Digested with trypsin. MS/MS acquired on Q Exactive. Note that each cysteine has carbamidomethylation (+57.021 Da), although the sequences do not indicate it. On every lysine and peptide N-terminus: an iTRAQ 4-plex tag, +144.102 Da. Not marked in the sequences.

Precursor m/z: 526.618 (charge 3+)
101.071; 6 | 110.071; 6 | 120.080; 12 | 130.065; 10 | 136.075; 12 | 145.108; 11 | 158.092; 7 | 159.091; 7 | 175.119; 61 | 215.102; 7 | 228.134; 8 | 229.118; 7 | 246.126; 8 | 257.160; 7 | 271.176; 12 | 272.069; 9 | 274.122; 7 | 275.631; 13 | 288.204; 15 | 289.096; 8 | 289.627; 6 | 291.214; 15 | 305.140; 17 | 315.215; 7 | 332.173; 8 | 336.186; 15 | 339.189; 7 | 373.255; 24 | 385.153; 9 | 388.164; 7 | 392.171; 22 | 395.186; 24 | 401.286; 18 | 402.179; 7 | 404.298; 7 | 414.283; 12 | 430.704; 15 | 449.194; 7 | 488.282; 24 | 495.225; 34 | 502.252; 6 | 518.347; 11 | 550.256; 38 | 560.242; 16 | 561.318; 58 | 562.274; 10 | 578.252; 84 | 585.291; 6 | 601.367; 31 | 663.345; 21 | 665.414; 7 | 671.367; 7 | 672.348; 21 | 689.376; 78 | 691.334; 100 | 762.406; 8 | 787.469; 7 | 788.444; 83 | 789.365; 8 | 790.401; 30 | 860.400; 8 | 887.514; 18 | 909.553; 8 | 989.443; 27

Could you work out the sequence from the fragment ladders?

With m/z 526.618 and charge 3+, the precursor has a neutral mass of 1576.832 Da.

y ladder as read from the C-terminus, with water plus a proton (19.018) as the base:
y1 175.119: +156.101 = R
y2 288.204: +113.085 = L/I
y3 401.286: +113.082 = L/I
y4 561.318: +160.032 = C(+57.02)
y5 689.376: +128.058 = Q
y6 788.444: +99.068 = V
y7 887.514: +99.070 = V
Remaining mass between the last y ion and MH+: 690.33 = unidentified residues

b series from the N-terminal end, starting value H+ (1.007):
b1 305.140: +304.133 = C(+57.02) with the terminal +144.10
b2 392.171: +87.031 = S
b3 578.252: +186.081 = W
b4 691.334: +113.082 = L/I
b5 790.401: +99.067 = V

The spectrum matches CSWLVVQCLLR, whose calculated mass is 1576.834 Da. Telling L from I takes more than these masses.

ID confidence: confident, 99%
Explained peaks: imm. Q (101.071), cleaved tag (145.108), y(1)-NH3 (158.092), imm. W (159.091), y(1) (175.119), internal-VQ (228.134), internal-CL-CO (246.126), y(2)-NH3 (271.176), internal-CL (274.122), y(2) (288.204), internal-QC (289.096), b(1) (305.140), internal-VQC (388.164), b(2) (392.171), y(3) (401.286), internal-QCL (402.179), a(3) (550.256), b(3)-H2O (560.242), y(4) (561.318), b(3) (578.252), a(4) (663.345), y(5)-NH3 (672.348), y(5) (689.376), b(4) (691.334), a(5) (762.406), y(6) (788.444), b(5) (790.401), y(7) (887.514)